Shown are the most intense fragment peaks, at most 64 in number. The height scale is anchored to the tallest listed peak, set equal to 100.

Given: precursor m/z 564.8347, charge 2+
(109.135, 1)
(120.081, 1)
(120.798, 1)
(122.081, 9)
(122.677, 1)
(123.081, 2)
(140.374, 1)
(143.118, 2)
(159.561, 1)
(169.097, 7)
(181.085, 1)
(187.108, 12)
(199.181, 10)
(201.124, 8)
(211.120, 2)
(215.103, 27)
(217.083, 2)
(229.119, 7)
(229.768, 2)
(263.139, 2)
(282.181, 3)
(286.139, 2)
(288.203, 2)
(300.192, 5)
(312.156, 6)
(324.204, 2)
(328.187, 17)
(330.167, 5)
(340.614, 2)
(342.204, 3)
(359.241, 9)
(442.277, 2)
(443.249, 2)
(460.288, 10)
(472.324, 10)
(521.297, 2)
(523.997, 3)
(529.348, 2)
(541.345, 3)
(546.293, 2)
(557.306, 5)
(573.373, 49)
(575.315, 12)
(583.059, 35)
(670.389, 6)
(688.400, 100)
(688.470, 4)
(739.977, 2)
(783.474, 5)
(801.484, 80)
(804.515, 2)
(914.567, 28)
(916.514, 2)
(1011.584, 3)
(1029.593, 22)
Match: VDILDTIARL
Chance of being right: 0.99
Mods: none | Formula: C50H89N13O16 | Calculated mass: 1127.6550 Da | Error: -0.2 ppm | Matched intensity: 75% | Bonds covered: 8 of 9 | Source protein: Tyrosine-protein phosphatase domain-containing protein (CELE_T04F3.3, Q22158) | Position in protein: 302-311 | Species: Caenorhabditis elegans | Residues the ladder does not order: R9-L10
Fragment annotation:
- y2, 288.203
- y3, 359.241
- y4, 472.324
- y5, 573.373
- y6, 688.400
- y7, 801.484
- y8, 914.567
- y9, 1029.593
- b2, 215.103
- b3, 328.187
- y6-H2O, 670.389
- y7-H2O, 783.474
- y9-H2O, 1011.584
- a2, 187.108
- a3, 300.192
- int DI-CO, 201.124
- int DT, 217.083
- int DI, 229.119
- int LDT-H2O, 312.156
- int LDT, 330.167
- int DIL, 342.204
- int TIAR, 442.277
- int ILDT, 443.249

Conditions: The sample was prepared from Caenorhabditis elegans. Experimental condition: strain: syp-4::ha(ie29); gfp::cosa-1(meIs8); genotype: HA-tagged SYP-4, GFP-tagged COSA-1; material: meiotic nuclei from germline; time: young adult (48 hours after L1); medium: peptone-enriched nematode growth medium with E. coli OP50; treatment: bait: anti-HA antibody (SYP-4::HA); extract: anti-HA immunoprecipitation, in-gel digestion. The peptides come from proteins digested with chymotrypsin.